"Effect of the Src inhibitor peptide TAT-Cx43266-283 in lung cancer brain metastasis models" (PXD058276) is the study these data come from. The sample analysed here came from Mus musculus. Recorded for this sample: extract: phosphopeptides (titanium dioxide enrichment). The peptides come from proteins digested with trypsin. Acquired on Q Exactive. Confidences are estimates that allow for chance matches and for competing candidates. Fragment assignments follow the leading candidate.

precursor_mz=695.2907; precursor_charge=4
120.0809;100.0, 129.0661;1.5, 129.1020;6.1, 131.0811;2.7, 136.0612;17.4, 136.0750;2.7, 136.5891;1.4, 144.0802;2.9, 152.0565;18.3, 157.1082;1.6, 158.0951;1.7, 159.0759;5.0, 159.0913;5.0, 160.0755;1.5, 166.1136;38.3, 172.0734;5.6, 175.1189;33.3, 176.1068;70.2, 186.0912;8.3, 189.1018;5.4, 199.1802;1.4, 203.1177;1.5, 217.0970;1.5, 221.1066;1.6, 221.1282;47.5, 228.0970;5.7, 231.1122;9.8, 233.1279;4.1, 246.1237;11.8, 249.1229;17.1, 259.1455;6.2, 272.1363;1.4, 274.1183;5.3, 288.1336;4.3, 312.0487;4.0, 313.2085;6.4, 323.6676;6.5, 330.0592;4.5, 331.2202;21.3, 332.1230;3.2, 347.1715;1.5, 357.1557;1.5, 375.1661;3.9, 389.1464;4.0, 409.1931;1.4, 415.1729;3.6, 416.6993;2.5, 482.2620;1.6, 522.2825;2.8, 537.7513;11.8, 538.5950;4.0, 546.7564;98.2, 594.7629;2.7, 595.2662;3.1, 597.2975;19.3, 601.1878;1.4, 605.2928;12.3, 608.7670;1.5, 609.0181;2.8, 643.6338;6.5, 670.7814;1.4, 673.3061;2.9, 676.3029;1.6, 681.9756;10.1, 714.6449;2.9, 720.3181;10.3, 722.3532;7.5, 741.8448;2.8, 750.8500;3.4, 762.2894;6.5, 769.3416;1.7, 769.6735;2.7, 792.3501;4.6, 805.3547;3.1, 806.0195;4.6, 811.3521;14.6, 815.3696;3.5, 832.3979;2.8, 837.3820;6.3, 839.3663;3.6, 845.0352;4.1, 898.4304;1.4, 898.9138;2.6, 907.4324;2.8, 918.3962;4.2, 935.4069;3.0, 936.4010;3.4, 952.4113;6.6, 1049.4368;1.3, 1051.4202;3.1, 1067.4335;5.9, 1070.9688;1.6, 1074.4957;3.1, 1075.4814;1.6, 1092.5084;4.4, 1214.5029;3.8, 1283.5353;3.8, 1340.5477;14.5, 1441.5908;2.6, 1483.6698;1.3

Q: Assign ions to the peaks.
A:
120.0809,imm F
131.0811,int. TG-CO
136.0750,imm Y
157.1082,y1-H2O
158.0951,y1-NH3
159.0759,int. TG
166.1136,y2++
175.1189,y1
221.1282,a2
231.1122,b2-H2O
249.1229,b2
259.1455,y4++
272.1363,int. RD
288.1336,b3-H2O
313.2085,y2-H2O
323.6676,y5++
331.2202,y2
375.1661,b4-H3PO4
409.1931,int. HRD
416.6993,y7++
522.2825,int. IHRD
537.7513,y9-H2O++
538.5950,y13+++
546.7564,y9++
595.2662,y10-H2O++
605.2928,y15+++
643.6338,y16+++
681.9756,y17+++
720.3181,y18+++
741.8448,y12-H2O++
750.8500,y12++
769.3416,y19+++
769.6735,y19+++ 13C
815.3696,y7-NH3
832.3979,y7
898.4304,y15-H2O++
898.9138,y15-NH3++
907.4324,y15++
1070.9688,y18-H2O++
1074.4957,y9-H2O
1075.4814,y9-NH3
1092.5084,y9
1483.6698,y12-NH3

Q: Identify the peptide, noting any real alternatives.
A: FTGS[+79.9663]FDDDAEIHRDPYGEEADRR 0.95